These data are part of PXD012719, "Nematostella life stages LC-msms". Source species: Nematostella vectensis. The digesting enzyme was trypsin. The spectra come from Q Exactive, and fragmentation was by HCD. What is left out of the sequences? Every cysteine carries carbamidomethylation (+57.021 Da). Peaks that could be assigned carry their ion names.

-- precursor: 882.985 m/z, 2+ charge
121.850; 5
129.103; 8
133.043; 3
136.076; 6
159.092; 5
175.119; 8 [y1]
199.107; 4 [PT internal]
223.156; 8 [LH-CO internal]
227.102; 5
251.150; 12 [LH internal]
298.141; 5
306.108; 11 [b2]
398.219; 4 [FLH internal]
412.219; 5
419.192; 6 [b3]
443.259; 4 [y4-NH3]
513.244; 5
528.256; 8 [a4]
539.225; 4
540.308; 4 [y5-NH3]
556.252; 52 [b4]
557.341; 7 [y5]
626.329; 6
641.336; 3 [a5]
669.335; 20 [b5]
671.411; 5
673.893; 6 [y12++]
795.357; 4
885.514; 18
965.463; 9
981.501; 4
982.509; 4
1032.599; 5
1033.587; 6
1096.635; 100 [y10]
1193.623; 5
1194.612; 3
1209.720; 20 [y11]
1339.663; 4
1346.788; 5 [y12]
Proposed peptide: [Carbamyl]-DFLHLPTEIVPATLR (0.35)
Measured neutral mass: 1763.955 Da